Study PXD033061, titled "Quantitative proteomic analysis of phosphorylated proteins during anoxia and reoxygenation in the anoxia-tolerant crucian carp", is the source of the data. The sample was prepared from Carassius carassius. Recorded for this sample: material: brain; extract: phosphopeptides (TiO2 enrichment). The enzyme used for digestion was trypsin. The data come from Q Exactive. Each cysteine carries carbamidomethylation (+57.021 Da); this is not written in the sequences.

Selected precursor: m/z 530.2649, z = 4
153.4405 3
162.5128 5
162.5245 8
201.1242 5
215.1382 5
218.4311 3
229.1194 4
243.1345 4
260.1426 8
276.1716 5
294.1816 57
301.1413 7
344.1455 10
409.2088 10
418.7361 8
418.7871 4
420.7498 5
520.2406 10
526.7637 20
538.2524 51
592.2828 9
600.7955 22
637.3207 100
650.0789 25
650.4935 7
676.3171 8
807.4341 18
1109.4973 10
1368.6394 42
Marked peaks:
- 201.12: int DL-CO
- 215.14: int LE-CO
- 229.12: int DL
- 243.13: int LE
- 260.14: b2
- 276.17: y2-H2O
- 294.18: y2
- 344.15: int VED
- 409.21: y3
- 520.24: y4-H2O
- 526.76: b9++
- 538.25: y4
- 592.28: b10++
- 637.32: y5
- 676.32: b12-NH3++
- 807.43: y7
- 1368.64: b12
Call: MKLEADLHNMQGLVEDFK
Confidence: 0.99
PTMs: none; Molecular formula: C92H148N24O29S2; Mass error: +0.9 ppm; Share of listed intensity explained: 77%; Cleavages seen: 9 of 17; Neutral mass: 2117.030 Da; Order not shown by the fragments: M1-K2, L3-N9, F17-K18